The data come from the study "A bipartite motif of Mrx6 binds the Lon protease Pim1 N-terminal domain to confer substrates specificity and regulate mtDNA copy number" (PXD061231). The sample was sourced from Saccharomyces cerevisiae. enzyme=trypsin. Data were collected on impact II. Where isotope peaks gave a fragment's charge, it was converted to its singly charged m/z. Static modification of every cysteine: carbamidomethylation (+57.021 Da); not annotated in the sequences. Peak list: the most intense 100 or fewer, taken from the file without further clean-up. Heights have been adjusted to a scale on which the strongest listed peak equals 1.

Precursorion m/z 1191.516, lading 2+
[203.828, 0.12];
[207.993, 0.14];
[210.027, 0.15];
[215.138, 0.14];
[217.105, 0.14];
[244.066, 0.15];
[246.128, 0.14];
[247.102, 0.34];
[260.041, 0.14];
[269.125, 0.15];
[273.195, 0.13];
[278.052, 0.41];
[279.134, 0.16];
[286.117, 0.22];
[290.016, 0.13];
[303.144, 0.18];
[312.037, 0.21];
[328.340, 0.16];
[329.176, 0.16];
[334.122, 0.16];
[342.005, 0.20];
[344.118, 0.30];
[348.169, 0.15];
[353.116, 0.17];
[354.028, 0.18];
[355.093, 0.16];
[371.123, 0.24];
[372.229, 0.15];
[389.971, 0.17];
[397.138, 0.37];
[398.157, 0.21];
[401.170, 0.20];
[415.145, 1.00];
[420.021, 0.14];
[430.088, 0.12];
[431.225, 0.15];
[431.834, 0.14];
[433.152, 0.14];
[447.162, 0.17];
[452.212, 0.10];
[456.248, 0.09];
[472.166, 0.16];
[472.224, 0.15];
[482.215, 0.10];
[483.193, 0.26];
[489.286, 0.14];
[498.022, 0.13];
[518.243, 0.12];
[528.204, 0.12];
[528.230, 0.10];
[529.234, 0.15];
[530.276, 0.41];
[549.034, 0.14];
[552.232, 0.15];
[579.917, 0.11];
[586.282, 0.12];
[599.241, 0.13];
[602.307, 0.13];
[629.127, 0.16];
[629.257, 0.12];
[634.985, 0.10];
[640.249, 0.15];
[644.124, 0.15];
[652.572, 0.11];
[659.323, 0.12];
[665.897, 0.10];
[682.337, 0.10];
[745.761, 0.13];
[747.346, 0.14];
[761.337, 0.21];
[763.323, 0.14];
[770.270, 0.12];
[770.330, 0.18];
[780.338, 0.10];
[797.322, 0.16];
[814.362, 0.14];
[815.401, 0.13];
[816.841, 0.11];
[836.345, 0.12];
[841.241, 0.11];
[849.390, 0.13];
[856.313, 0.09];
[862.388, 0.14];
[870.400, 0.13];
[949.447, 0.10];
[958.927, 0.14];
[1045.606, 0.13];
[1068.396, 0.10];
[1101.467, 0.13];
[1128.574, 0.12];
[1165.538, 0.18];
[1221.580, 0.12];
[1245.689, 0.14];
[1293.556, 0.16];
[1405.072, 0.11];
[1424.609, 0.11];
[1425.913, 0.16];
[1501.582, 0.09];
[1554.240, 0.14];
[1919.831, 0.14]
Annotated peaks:
* 303.144 = y2
* 530.276 = y4
* 659.323 = y5
* 1293.556 = y11
* 433.152 = b4
* 761.337 = b7
* 415.145 = b4-H2O
* 528.230 = b5-H2O
* 814.362 = b8-H2O
Peptide candidates:
* DDTTLNTAQEEESTTSENLHF 90%
Calculated mass: 2381.0143 Da
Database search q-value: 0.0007
Species: Saccharomyces cerevisiae
Precursor neutral mass: 2381.017 Da